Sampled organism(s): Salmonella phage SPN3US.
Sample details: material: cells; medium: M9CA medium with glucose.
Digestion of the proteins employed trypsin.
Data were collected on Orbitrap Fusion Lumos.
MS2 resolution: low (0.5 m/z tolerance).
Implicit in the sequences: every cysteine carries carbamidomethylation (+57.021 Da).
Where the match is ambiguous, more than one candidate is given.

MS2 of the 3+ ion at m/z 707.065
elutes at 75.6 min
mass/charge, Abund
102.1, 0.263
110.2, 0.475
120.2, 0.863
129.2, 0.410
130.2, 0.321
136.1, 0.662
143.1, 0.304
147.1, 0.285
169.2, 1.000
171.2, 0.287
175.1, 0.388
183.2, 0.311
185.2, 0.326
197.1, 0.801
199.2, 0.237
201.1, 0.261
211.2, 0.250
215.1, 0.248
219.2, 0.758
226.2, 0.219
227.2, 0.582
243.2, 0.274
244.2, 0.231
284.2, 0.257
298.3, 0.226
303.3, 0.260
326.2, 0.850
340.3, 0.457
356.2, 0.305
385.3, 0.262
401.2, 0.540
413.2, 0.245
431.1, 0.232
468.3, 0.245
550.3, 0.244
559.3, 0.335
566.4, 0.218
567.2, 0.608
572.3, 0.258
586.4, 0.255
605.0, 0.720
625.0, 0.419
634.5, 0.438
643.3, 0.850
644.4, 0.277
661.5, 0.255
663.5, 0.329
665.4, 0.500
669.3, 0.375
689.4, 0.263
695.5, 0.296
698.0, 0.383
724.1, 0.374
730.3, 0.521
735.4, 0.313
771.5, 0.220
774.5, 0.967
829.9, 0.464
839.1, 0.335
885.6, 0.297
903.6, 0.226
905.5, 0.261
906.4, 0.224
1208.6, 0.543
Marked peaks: 147.1 y1 +K; 303.3 y3 +GV; 643.3 y6 +PQD; 771.5 y7 +K; 885.6 y8 +N; 1208.6 y11 +PII; 605.0 y11++; 661.5 y12++ +I; 774.5 y14++ +PE; 839.1 y15++ +E; 625.0 y17+++ +PV; 572.3 b5; 669.3 b6 +P; 129.2 y1-H2O; 219.2 a2; 120.2 F immonium; 644.4 y6 iso1
Interpretation: FVPVEPEIPIINKPQDGVK
P(correct): 99%
Mods: none
Molecular formula: C99H159N23O28
Share of listed intensity explained: 32%
Bond coverage: 11 of 18
Source protein: Putative virion structural protein 6 (SPN3US_0062, G5DEF5)
Protein positions: 12-30
Protein's organism: Salmonella phage
Neutral mass: 2118.173 Da